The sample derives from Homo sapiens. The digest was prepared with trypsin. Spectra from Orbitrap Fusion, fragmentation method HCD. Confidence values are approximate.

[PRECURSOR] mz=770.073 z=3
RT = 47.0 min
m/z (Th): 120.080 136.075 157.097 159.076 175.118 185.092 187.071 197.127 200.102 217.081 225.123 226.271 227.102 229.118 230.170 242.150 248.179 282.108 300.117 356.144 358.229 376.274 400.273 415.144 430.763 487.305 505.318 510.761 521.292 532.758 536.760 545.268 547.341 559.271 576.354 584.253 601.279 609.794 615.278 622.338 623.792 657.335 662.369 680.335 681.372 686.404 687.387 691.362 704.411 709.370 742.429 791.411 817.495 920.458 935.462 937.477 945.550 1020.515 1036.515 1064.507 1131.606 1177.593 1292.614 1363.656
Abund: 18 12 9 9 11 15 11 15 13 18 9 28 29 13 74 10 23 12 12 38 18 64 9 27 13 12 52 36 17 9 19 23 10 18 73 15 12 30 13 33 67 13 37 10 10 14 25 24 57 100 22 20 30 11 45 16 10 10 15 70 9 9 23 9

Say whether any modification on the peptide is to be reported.
Modified: yes (a TMT 6/10/11-plex tag on the N-terminus and a TMT 6/10/11-plex tag on K16).

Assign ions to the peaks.
136.075  imm. Y
157.097  int. SP-CO
159.076  int. DA-CO
185.092  int. SP
187.071  int. DA
200.102  int. AQ
227.102  int. PE
229.118  int. ID
230.170  whole tag
242.150  int. QL
356.144  int. PEE
358.229  b1
376.274  y1
487.305  y2-H2O
505.318  y2
521.292  b2
576.354  y3
584.253  int. PEEID
622.338  b3
681.372  a4
686.404  y4-H2O
691.362  b4-H2O
704.411  y4
709.370  b4
791.411  y12-H2O²⁺
817.495  y5
935.462  b6
945.550  y6
1036.515  a7
1064.507  b7
1131.606  y8
1177.593  b8
1292.614  b9
1363.656  b10

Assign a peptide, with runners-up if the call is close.
[TMT6plex]-QYTSPEEIDAQLQAEK[TMT6plex], near certain